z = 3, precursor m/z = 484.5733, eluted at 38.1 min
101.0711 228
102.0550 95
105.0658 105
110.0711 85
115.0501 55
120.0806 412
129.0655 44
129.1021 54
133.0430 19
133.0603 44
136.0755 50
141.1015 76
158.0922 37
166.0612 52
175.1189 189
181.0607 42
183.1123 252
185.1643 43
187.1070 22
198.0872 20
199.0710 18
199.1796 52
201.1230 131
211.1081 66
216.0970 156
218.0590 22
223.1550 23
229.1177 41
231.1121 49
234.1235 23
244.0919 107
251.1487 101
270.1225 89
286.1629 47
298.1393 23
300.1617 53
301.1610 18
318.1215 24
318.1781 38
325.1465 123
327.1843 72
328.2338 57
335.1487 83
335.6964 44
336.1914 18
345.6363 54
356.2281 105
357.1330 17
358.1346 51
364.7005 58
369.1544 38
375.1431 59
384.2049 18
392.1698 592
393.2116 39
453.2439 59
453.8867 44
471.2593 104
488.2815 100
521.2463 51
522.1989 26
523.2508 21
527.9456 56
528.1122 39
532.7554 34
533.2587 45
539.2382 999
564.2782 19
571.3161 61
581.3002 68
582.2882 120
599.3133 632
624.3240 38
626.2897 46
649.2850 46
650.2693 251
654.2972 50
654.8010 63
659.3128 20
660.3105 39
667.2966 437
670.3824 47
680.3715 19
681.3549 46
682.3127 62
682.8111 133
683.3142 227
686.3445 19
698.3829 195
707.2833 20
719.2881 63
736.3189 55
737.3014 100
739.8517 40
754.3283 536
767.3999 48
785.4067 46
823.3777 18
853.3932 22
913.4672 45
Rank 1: K(gg)LDQVSQFGC(cam)R (near certain)
Molecular formula: C60H98N20O20S
Calculated monoisotopic mass: 1450.6987 Da
Error: -0.4 ppm
Explained intensity: 67%
Backbone bonds with an ion: 9 of 10
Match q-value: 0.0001
From protein: Protein O-GlcNAcase (Oga, Q9EQQ9)
Residues: 157-167
Species: Mus musculus
Observed mass: 1450.698 Da
Fragment annotation: 175.1189: y1+; 335.1487: y2+; 392.1698: y3+; 539.2382: y4+; 270.1225: y4++; 667.2966: y5+; 754.3283: y6+; 853.3932: y7+; 356.2281: b2+; 471.2593: b3+; 599.3133: b4+; 300.1617: b4++; 698.3829: b5+; 785.4067: b6+; 393.2116: b6++; 913.4672: b7+; 158.0922: y1-NH3+; 318.1215: y2-NH3+; 375.1431: y3-NH3+; 650.2693: y5-NH3+; 736.3189: y6-H2O+; 737.3014: y6-NH3+; 369.1544: y6-NH3++; 453.2439: b3-H2O+; 581.3002: b4-H2O+; 582.2882: b4-NH3+; 680.3715: b5-H2O+; 681.3549: b5-NH3+; 767.3999: b6-H2O+; 384.2049: b6-H2O++; 328.2338: a2+; 571.3161: a4+; 670.3824: a5+; 187.1070: int. VS; 198.0872: int. SQ-H2O; 201.1230: int. LD-CO; 216.0970: int. SQ; 218.0590: int. GC(cam); 229.1177: int. LD; 244.0919: int. DQ; 101.0711: immonium Q; 120.0806: immonium F; 133.0430: immonium C(cam)

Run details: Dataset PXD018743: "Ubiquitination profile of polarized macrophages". Biological source: Mus musculus. Urea lysis, DTT reduction, iodoacetamide alkylation, trypsin digestion, C18 desalting, K-ε-GG antibody enrichment (PTMScan); nanoLC on 30 cm C18 column, Q Exactive Plus data-dependent top 10, positive mode. Experimental condition: material: macrophages; treatment: lipopolysaccharide; extract: K-ε-GG ubiquitin remnant peptide enrichment. Peptides were generated by digestion with trypsin. Fragmentation was carried out by HCD.